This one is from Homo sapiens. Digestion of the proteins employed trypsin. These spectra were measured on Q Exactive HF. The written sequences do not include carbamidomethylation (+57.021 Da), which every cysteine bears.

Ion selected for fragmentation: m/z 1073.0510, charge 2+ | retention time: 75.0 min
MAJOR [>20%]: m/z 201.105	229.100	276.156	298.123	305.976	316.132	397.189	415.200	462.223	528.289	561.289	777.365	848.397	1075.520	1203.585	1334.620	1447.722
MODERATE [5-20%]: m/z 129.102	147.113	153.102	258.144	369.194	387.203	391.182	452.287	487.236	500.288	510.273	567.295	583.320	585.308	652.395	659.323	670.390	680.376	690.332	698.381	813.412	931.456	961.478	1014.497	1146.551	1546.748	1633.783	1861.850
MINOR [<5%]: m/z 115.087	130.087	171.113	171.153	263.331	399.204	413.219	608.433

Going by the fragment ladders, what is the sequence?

Precursor neutral mass is 2144.087 Da (m/z 1073.0510, charge state 2+).

y-ion series, C-terminus onward, starting at 19.018 (water plus a proton):
y1 147.113: +128.095 = K
y2 276.156: +129.043 = E
y3 391.182: +115.026 = D
y4 462.223: +71.041 = A
y5 561.289: +99.066 = V
y6 690.332: +129.043 = E
y7 777.365: +87.033 = S
y8 848.397: +71.032 = A
y9 961.478: +113.081 = L/I
y10 1075.520: +114.042 = N
y11 1146.551: +71.031 = A
y12 1203.585: +57.034 = G
y13 1334.620: +131.035 = M
y14 1447.722: +113.102 = L/I
The gap from the last y ion to the whole peptide (MH+) is 697.37, which corresponds to a stretch that the mass alone does not identify

Starting from a proton (1.007), the b series reads from the N-terminus:
b2 171.113: +170.106 = a gap consistent with A + V, or G + L/I
b? 698.381: +527.268 = a stretch that the mass alone does not identify

From these steps alone: <170.106><527.268>LMGANLASEVADEK. Leu and Ile weigh the same, so both are written L.

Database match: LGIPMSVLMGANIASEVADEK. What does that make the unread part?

The gap of 170.106 is LG, calculated 170.106.
The gap of 527.268 is IPMSV, calculated 527.278.
Whole peptide: calculated 2144.086 Da, measured 2144.087.

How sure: firm
Marked peaks:
m/z 129.102: y1-H2O
m/z 130.087: y1-NH3
m/z 147.113: y1
m/z 153.102: b2-H2O
m/z 171.113: b2
m/z 201.105: internal PM-CO
m/z 229.100: internal PM
m/z 258.144: y2-H2O
m/z 276.156: y2
m/z 298.123: internal PMS-H2O
m/z 316.132: internal PMS
m/z 391.182: y3
m/z 399.204: internal GIPM
m/z 415.200: internal PMSV
m/z 462.223: y4
m/z 561.289: y5
m/z 659.323: internal PMSVLM
m/z 680.376: b7-H2O
m/z 690.332: y6
m/z 698.381: b7
m/z 777.365: y7
m/z 848.397: y8
m/z 931.456: y18++
m/z 961.478: y9
m/z 1075.520: y10
m/z 1146.551: y11
m/z 1203.585: y12
m/z 1334.620: y13
m/z 1447.722: y14
m/z 1546.748: y15
m/z 1633.783: y16